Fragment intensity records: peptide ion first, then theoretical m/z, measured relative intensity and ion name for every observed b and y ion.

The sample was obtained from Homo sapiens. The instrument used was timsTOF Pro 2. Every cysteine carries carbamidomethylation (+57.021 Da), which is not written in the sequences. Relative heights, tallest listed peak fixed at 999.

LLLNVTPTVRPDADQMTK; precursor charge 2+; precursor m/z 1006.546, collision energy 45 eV
454.302 631 b4
507.260 999 y4
654.419 361 b6
693.324 798 y6
905.403 513 y8
1358.673 992 y12
1505.832 839 b14
1672.832 326 y15

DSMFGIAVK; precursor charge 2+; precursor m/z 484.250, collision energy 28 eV
430.302 658 y4
487.324 999 y5
634.392 567 y6
765.433 445 y7
852.465 503 y8

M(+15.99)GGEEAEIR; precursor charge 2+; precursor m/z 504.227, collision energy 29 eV
288.203 642 y2
391.128 614 b4
417.246 532 y3
488.283 648 y4
520.171 286 b5
617.325 742 y5
720.250 654 b7
746.368 847 y6
803.389 579 y7
833.335 999 b8
860.411 549 y8

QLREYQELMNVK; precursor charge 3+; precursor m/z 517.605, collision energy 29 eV
360.224 716 y3
474.233 265 b7^2+
491.265 999 y4
527.294 432 b4
596.295 525 b9^2+
604.349 780 y5
655.332 850 y10^2+
690.357 613 b5
733.391 780 y6
818.416 293 b6
861.450 604 y7
947.458 618 b7

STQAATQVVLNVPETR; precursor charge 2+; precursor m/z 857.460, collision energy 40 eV
276.167 360 y2
459.220 853 b5
502.262 999 y4
560.267 575 b6
601.330 602 y5
688.326 310 b7
715.373 324 y6
787.394 762 b8
828.457 497 y7
886.463 342 b9
927.526 465 y8
999.547 452 b10
1026.594 297 y9
1154.653 338 y10
1212.658 196 b12
1255.700 575 y11
1309.711 324 b13
1326.738 306 y12

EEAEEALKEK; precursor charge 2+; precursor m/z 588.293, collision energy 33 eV
404.250 865 y3
459.172 825 b4
588.372 838 y5
717.414 999 y6
917.494 939 y8

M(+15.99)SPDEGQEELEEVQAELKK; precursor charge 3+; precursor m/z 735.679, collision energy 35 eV
235.075 323 b2
275.208 418 y2
332.127 621 b3
388.292 601 y3
408.253 720 y7^2+
447.154 686 b4
472.774 765 y8^2+
537.295 736 y9^2+
576.197 353 b5
588.372 681 y5
593.838 552 y10^2+
658.359 661 y11^2+
716.430 820 y6
722.880 343 y12^2+
761.277 999 b7
786.909 895 y13^2+
815.420 805 y14^2+
815.499 686 y7
879.941 507 y15^2+
890.320 437 b8
937.455 139 y16^2+
944.541 268 y8
985.981 870 y17^2+
1019.362 482 b9
1029.497 537 y18^2+
1029.962 875 b18^2+
1073.584 224 y9
1132.446 432 b10
1186.668 373 y10
1261.489 154 b11
1315.710 432 y11
1390.531 318 b12

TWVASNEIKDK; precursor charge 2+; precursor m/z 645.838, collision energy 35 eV
288.134 999 b2
387.203 701 b3
545.272 917 b5
904.473 929 y8
1003.542 508 y9